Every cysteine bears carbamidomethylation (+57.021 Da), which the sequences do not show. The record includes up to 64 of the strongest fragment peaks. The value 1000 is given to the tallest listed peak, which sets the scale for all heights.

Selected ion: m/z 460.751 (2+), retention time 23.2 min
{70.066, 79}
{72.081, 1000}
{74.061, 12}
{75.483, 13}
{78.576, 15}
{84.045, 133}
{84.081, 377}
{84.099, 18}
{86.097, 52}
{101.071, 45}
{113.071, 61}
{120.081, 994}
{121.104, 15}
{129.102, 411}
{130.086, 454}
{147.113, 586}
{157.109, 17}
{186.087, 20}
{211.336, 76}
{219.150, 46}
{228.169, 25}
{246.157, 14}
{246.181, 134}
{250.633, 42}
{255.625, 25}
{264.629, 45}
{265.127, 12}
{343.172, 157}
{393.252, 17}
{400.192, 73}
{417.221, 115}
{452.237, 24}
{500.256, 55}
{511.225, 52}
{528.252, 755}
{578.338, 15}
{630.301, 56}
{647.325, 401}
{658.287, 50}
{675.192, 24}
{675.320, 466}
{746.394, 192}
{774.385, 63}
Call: RADGQFVK
Reliability: 99%
Next best: n/a
Formula: C40H65N13O12
Theoretical neutral mass: 919.4876 Da
Share of listed intensity explained: 91%
Bond coverage: 5 of 7
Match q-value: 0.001
Precursor neutral mass: 919.487 Da
Order not shown by the fragments: R1-D3
Fragment annotation:
m/z 72.081: immonium V
m/z 84.045: immonium Q-NH3
m/z 84.081: immonium K-NH3
m/z 101.071: immonium Q
m/z 120.081: immonium F
m/z 129.102: y_1-H2O
m/z 130.086: y_1-NH3
m/z 147.113: y_1
m/z 186.087: int GQ
m/z 228.169: y_2-H2O
m/z 246.181: y_2
m/z 255.625: b_5-H2O++
m/z 264.629: b_5++
m/z 265.127: b_5++ isotope
m/z 343.172: b_3
m/z 393.252: y_3
m/z 400.192: b_4
m/z 452.237: prec-NH3++
m/z 500.256: a_5
m/z 511.225: b_5-NH3
m/z 528.252: b_5
m/z 647.325: a_6
m/z 658.287: b_6-NH3
m/z 675.320: b_6
m/z 746.394: a_7
m/z 774.385: b_7

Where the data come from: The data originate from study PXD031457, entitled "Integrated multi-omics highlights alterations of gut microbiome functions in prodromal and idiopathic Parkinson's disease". Sample details: organism: human gut metagenome; material: feces. Digestion was done with trypsin. MS/MS acquired on Q Exactive HF.